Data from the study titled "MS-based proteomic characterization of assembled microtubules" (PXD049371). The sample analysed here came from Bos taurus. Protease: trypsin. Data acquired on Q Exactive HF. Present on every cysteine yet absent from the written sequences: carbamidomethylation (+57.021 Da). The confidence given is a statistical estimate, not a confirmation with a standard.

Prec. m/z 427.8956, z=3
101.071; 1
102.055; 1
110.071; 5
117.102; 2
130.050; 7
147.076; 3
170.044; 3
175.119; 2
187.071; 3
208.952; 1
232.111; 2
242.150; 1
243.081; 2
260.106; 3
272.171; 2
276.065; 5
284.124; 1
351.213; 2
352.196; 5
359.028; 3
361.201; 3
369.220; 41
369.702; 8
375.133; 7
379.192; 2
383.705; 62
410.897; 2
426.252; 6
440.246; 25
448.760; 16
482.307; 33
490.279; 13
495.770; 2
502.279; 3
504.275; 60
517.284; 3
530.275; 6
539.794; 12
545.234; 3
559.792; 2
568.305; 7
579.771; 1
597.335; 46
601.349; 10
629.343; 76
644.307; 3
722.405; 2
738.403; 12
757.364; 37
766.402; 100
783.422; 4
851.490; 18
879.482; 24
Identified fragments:
766.402 → b6
629.343 → b5
383.705 → b6^2+
504.275 → b8^2+
440.246 → b7^2+
879.482 → b7
851.490 → a7
738.403 → a6
539.794 → b9^2+
601.349 → a5
568.305 → b10^2+
130.050 → y1-NH3
530.275 → b4
110.071 → Imm-H
502.279 → a4
187.071 → y2-NH3
147.076 → y1
559.792 → b10-NH3^2+
102.055 → Imm-E
101.071 → Imm-Q
242.150 → LQ internal
Possible sequences: {"MREIVHLQAGQ": 0.50, "MREIVHIQAGQ": 0.50}
I/L variants: identical fragment masses.
Neutral mass: 1280.665 Da